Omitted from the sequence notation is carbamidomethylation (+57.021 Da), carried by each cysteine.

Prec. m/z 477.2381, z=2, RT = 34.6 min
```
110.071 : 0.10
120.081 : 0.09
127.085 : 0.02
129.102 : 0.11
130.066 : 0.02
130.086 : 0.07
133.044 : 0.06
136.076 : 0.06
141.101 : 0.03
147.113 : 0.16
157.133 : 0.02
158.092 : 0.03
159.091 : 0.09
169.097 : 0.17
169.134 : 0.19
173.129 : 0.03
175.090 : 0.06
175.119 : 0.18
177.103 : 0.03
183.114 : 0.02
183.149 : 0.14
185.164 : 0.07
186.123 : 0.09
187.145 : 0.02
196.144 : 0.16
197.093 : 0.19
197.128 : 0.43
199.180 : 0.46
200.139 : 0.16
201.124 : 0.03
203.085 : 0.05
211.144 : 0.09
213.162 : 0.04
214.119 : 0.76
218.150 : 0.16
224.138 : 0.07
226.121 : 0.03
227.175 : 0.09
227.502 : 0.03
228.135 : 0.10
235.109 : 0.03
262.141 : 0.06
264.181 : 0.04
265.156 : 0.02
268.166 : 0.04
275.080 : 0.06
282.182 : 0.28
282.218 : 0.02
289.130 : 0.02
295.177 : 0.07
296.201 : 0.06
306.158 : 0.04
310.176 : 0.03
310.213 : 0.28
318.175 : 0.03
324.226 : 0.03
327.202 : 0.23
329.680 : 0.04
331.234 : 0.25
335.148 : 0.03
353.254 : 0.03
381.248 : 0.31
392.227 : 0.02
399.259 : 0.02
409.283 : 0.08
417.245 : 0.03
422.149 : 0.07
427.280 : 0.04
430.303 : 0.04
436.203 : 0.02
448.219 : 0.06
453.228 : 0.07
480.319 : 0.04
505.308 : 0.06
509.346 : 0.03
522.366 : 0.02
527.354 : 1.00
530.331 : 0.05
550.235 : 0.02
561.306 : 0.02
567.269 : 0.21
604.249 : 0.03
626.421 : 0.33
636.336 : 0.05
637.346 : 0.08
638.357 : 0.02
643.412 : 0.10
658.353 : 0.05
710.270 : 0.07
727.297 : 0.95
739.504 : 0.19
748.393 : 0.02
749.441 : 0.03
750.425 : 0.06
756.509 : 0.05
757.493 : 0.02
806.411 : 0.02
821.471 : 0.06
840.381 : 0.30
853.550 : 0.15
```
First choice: LLCNFMR
Assignment confidence: 99%
PTMs: only the fixed ones | Molecular formula: C41H68N12O10S2 | Calculated monoisotopic mass: 952.4623 Da | Error: -0.7 ppm | Bonds covered: 6 of 6 | Precursor neutral mass: 952.462 Da | Order not fixed by the main ion series: none
Explained peaks: 120.081 = imm. F | 133.044 = imm. C(cam) | 158.092 = y1-NH3 | 175.119 = y1 | 199.180 = a2 | 227.175 = b2 | 289.130 = y2-NH3 | 306.158 = y2 | 422.149 = CNF internal | 436.203 = y3-NH3 | 453.228 = y3 | 550.235 = y4-NH3 | 567.269 = y4 | 710.270 = y5-NH3 | 727.297 = y5 | 840.381 = y6

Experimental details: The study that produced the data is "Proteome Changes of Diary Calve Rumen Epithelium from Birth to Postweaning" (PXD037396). Sample species: Bos taurus. Conditions of this sample: strain: Holstein; material: rumen epithelium. Protease used: trypsin. The spectra come from Q Exactive HF, and fragmentation was by HCD.